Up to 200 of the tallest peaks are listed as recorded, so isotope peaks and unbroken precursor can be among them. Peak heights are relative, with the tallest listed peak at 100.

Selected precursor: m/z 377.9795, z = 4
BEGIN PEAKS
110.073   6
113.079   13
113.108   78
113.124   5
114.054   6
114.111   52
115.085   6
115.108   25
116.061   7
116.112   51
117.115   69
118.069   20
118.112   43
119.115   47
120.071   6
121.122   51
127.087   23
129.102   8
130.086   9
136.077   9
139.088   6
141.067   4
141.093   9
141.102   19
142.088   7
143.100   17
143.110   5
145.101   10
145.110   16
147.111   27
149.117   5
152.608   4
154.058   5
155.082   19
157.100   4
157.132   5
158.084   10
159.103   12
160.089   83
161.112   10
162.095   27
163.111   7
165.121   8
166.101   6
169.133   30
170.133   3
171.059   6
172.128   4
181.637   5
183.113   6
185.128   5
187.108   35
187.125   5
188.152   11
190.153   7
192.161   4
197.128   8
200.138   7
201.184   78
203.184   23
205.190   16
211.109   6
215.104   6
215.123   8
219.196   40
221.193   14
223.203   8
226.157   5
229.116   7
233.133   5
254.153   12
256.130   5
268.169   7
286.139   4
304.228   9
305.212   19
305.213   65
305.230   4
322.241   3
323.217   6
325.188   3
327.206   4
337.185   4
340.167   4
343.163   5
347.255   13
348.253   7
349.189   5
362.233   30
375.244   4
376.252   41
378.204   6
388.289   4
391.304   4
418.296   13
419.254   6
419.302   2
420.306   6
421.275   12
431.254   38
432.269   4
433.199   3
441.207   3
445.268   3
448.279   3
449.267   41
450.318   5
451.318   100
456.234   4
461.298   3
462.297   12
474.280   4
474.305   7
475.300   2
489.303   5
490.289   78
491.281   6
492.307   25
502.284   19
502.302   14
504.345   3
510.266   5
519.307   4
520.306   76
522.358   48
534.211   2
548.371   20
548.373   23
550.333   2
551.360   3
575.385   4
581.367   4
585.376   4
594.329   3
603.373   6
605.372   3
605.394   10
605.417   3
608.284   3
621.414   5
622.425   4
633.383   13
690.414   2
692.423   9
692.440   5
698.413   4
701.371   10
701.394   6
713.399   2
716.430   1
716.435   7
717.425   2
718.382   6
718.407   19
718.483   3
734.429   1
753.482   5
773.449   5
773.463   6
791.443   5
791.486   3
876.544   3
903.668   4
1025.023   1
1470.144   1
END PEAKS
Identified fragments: 451.318 -> y1 | 548.371 -> y2 | 605.394 -> y3 | 692.423 -> y4 | 791.486 -> y5 | 376.252 -> b1 | 490.289 -> b2 | 603.373 -> b3 | 718.407 -> b4 | 585.376 -> b3-H2O | 701.371 -> b4-NH3 | 348.253 -> a1 | 462.297 -> a2 | 575.385 -> a3 | 305.212 -> tag ion | 113.108 -> reporter ion | 114.111 -> reporter ion | 115.108 -> reporter ion | 116.112 -> reporter ion | 117.115 -> reporter ion | 118.112 -> reporter ion | 119.115 -> reporter ion | 121.122 -> reporter ion
Best hit: (itraq8)-ANIDVSGPK(itraq8) (probable)
Precursor mass error: +4.6 ppm
Intensity explained: 34%
Protein: AHNAK nucleoprotein (Ahnak, E9Q616)
Stretches of unproven order: none

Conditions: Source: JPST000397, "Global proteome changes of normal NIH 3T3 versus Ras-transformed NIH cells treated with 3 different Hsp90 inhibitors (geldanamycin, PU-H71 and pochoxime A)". The specimen is from Mus musculus. Conditions of this sample: material: cultured fibroblast cells; time: 24 h treatment; medium: DMEM with 10% fetal bovine serum; mixed in run: normal NIH-3T3 and Ras-transformed NIH-3T3 cells treated with vehicle (DMSO), geldanamycin, PU-H71 or pochoxime A. The enzyme used for digestion was trypsin. The mass spectrometer was TripleTOF 5600.